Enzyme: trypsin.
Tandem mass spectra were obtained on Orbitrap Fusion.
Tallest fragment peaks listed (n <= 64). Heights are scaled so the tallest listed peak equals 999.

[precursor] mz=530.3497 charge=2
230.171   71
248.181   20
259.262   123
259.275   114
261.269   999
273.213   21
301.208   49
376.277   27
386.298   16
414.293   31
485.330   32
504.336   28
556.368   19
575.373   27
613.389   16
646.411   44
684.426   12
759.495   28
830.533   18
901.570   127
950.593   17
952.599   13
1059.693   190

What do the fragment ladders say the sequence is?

Precursor neutral mass is 1058.685 Da (m/z 530.3497, charge state 2+).

For the y series, read from the C-terminus and start from water plus a proton (19.018):
y1 376.277: +357.259 = K(+229.16)
y 504.336: +128.059 = a gap that fits Q, or A + G (order open)
y 575.373: +71.037 = A
y 646.411: +71.038 = A
y 759.495: +113.084 = L/I
From the end of the y ladder to the whole peptide (MH+): 300.20 = A with the terminal +229.16

Starting from a proton (1.007), the b series reads from the N-terminus:
b1 301.208: +300.201 = A with the terminal +229.16
b2 414.293: +113.085 = L/I
b3 485.330: +71.037 = A
b4 556.368: +71.038 = A
b5 613.389: +57.021 = G
b6 684.426: +71.037 = A
From the end of the b ladder to the whole peptide (MH+, less water): 357.26 = K(+229.16)

Matched peptide: [+229.1629]-AIAAGAK[+229.1629]. Calculated mass: 1058.685 Da. The mass differences alone cannot distinguish L from I.

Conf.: confident
Fragment annotation:
* 230.171 = whole tag
* 273.213 = a1
* 301.208 = b1
* 376.277 = y1
* 386.298 = a2
* 414.293 = b2
* 485.330 = b3
* 504.336 = y3
* 556.368 = b4
* 575.373 = y4
* 613.389 = b5
* 646.411 = y5
* 684.426 = b6
* 759.495 = y6
* 1059.693 = prec